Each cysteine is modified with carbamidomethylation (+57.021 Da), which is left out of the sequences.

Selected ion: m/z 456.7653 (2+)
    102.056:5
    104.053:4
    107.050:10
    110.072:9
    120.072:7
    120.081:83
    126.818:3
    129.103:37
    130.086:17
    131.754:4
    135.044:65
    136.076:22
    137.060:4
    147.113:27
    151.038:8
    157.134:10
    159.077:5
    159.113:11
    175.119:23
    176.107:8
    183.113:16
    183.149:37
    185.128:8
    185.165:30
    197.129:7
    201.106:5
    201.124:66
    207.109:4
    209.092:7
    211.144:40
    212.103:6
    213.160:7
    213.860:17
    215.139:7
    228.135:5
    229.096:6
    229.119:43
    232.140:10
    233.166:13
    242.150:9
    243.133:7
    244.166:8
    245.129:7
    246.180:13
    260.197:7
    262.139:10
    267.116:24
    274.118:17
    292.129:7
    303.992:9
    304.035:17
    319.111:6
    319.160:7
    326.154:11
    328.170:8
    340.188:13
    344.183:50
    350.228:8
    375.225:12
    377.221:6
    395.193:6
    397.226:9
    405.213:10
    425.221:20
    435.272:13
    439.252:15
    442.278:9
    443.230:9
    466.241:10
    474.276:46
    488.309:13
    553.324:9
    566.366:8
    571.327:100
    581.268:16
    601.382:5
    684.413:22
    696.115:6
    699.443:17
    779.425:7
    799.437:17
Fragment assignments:
mz,ion
104.053,immonium M
129.103,y1-H2O
130.086,y1-NH3
147.113,y1
201.124,a2
229.119,b2
246.180,y2
326.154,PPM internal
328.170,PMV internal
377.221,y3
425.221,PPMV internal
439.252,b4
474.276,y4
571.327,y5
684.413,y6
799.437,y7
Peptide candidates:
- LDLPPMVK (99%)
Mods: none | Formula: C42H73N9O11S | Precursor mass error: +1.1 ppm | Intensity explained: 34% | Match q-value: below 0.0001 | Measured neutral mass: 911.516 Da | Order not shown by the fragments: none

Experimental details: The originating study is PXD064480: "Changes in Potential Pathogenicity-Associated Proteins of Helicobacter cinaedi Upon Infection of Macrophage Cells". Species sampled: Helicobacter cinaedi CCUG 18818 = ATCC BAA-847. Experimental condition: strain: ATCC BAA-847. Proteins were digested with trypsin. Spectra were acquired on Q Exactive HF.